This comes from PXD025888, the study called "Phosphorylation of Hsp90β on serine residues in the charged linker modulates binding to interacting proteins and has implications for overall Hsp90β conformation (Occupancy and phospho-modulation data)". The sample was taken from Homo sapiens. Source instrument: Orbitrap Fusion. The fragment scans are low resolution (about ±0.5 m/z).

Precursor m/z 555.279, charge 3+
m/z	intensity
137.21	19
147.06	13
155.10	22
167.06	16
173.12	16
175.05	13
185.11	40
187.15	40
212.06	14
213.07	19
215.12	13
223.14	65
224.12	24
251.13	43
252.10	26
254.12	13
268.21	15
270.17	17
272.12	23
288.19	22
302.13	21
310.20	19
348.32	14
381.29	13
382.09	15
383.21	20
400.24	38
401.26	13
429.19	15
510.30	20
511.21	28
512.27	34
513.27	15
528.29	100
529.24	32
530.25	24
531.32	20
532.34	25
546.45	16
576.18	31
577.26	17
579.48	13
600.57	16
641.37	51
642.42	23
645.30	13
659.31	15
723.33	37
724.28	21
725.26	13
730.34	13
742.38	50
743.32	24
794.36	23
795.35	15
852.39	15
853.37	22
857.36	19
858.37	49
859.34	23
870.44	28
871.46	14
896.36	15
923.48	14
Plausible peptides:
* K(+8)YEM(ox)FAQTLQQSR(+10) - very strong
Modified residues: a heavy SILAC label on K1, oxidation on M4 and a heavy SILAC label on R13
Elemental formula: C59[13C]12H112N14[15N]6O23S
Calculated monoisotopic mass: 1662.8155 Da
Protein's organism: Homo sapiens
Matched peaks:
185.11,y_1
272.12,y_2
400.24,y_3
528.29,y_4
641.37,y_5
742.38,y_6
870.44,y_7
429.19,b_3
215.12,b_3 2+
576.18,b_4
723.33,b_5
794.36,b_6
512.27,b_8 2+
254.12,y_2-H2O
383.21,y_3-NH3
510.30,y_4-H2O
511.21,y_4-NH3
529.24,y_4 M+1
642.42,y_5 M+1
724.28,b_5 M+1
743.32,y_6 M+1
871.46,y_7 M+1